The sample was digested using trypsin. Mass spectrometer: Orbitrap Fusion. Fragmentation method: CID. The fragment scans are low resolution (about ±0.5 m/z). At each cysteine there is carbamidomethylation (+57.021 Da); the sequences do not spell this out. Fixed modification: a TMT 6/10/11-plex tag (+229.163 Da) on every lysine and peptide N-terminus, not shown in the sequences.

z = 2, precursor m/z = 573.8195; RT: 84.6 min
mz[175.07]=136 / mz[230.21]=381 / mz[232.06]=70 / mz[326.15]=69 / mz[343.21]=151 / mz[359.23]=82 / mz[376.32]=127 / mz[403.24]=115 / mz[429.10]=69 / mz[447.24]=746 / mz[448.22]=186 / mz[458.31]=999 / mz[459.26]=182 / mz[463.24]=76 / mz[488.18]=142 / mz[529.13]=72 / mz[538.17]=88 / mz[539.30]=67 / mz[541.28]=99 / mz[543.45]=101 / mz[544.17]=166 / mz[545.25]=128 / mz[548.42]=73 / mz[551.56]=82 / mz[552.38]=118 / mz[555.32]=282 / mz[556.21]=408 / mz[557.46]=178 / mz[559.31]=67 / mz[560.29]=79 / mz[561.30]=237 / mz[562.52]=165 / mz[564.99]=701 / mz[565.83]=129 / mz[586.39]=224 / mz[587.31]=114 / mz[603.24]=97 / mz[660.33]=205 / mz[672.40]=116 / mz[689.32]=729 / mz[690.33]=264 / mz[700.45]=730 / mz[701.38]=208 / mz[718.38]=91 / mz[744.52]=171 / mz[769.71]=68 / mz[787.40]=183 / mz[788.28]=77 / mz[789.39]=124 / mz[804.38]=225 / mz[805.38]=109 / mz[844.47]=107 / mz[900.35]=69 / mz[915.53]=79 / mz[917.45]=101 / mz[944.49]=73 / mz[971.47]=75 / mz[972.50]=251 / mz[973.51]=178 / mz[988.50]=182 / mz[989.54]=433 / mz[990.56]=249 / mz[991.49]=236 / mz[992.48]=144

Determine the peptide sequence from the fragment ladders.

Taking the precursor at m/z 573.8195 with its charge of 2+, we get a neutral mass of 1145.624 Da.

y-ion series, C-terminus onward, starting at 19.018 (water plus a proton):
y1 175.07: +156.05 = R
y(n) 447.24: +272.17 = an open gap
y(n) 689.32: +242.08 = a gap that fits E + L/I, or N + Q (order open)
y(n) 804.38: +115.06 = D
Whole peptide (MH+) minus the last y ion: 342.25 = L/I with the terminal +229.16

Reading the b ions from the N-terminus, with a proton (1.007) as the start:
b1 343.21: +342.20 = L/I with the terminal +229.16
b2 458.31: +115.10 = D
b4 700.45: +242.14 = a gap that fits E + L/I, or N + Q (order open)
b5 787.40: +86.95 = S
b6 844.47: +57.07 = G
b7 972.50: +128.03 = Q
Subtract the last b ion from the whole peptide (MH+, less water): 156.12 = R

Together the steps give LD[242.14 Da]SGQR, with each open stretch written as its mass. L stands for leucine or isoleucine, which have the same mass.

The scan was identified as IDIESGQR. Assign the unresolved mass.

242.14: IE, 242.127 by calculation
The whole peptide comes to 1145.624 Da, against 1145.624 measured.

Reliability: 95%
Identified fragments:
458.31 b2
447.24 y4
700.45 b4
689.32 y6
564.99 prec-18(2+)
690.33 y6 M+1
972.50 b7
804.38 y7
701.38 b4 M+1
448.22 y4 M+1
787.40 b5
459.26 b2 M+1
973.51 b7 M+1
343.21 b1
175.07 y1
672.40 a4 or y6-17
805.38 y7 M+1
844.47 b6
543.45 a3
788.28 b5 M+1
944.49 a7
429.10 y4-18
559.31 y5-17